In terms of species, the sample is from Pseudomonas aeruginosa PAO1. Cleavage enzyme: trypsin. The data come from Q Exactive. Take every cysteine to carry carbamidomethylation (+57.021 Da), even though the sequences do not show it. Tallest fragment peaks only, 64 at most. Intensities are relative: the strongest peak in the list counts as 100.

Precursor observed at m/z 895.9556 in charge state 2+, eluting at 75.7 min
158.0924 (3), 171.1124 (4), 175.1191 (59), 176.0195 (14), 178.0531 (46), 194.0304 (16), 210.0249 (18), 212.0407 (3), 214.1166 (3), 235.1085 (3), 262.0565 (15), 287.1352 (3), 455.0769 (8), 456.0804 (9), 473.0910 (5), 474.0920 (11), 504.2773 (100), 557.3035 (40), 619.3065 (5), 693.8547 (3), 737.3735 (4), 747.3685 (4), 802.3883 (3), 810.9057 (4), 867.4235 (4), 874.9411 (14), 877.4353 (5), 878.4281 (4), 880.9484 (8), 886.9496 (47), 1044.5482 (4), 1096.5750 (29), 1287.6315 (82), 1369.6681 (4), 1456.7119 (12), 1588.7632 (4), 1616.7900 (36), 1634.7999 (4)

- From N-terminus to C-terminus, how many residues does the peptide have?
  It has 16 residues.

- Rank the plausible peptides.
  VAFSGSEPIRQDSLER (0.99)

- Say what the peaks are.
  158.0924 (y1-NH3), 171.1124 (b2), 175.1191 (y1), 235.1085 (internal-FS), 287.1352 (y2-NH3), 504.2773 (y4), 557.3035 (y9^2+), 619.3065 (y5), 693.8547 (y12^2+), 737.3735 (y13^2+), 747.3685 (y6), 802.3883 (y14-NH3^2+), 810.9057 (y14^2+), 886.9496 (parent-H2O^2+), 1044.5482 (b10), 1096.5750 (y9-NH3), 1287.6315 (b12), 1369.6681 (y12-NH3), 1456.7119 (y13-NH3), 1616.7900 (b15)

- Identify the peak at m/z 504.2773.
  That's y4 at m/z 504.2773, in other words the last 4 residues (SLER), charge 1+.

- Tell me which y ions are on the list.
  y1, y4, y5, y6, y9, y12, y13 and y14.

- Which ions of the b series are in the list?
  b2, b10, b12 and b15.